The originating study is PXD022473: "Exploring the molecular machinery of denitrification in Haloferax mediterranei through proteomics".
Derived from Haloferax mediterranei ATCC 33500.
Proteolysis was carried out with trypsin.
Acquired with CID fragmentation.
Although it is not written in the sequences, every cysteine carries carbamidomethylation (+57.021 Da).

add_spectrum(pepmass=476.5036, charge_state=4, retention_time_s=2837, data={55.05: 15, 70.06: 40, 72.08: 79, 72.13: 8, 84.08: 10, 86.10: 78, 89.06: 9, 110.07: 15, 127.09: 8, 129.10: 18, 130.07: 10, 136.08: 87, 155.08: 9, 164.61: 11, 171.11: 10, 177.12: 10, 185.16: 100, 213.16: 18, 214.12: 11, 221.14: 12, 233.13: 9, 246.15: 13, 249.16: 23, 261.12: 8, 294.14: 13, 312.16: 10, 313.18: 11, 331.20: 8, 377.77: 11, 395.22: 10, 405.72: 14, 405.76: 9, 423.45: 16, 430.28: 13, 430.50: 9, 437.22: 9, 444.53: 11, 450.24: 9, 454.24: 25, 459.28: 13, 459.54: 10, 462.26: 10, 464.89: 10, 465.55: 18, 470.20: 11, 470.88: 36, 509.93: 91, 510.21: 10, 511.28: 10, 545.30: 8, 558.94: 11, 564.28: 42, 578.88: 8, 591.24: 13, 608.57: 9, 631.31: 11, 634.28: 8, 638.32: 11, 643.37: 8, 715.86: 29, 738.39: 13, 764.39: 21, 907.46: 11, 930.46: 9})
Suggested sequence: VLYPGLESHPQHDLAAR [99%]
PTMs: none
Elemental formula: C85H131N25O25
Precursor error: +5.5 ppm
Backbone bonds with an ion: 8 of 16
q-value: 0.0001
Source protein: Cystathionine gamma-synthase (metB2, I3R8P3)
Location: 293-309
Taxon: Haloferax mediterranei
Measured neutral mass: 1901.985 Da
Fragment annotation: {"70.06": "immonium P", "72.08": "immonium V", "86.10": "immonium L/I", "110.07": "immonium H", "127.09": "internal PG-CO", "136.08": "immonium Y", "155.08": "internal PG", "185.16": "a2", "213.16": "b2", "246.15": "y2", "405.72": "y7²⁺", "430.28": "y4", "437.22": "internal HDLA", "454.24": "y8²⁺", "509.93": "y14³⁺", "545.30": "y5", "564.28": "y15³⁺", "715.86": "y13²⁺", "764.39": "y14²⁺", "907.46": "y8"}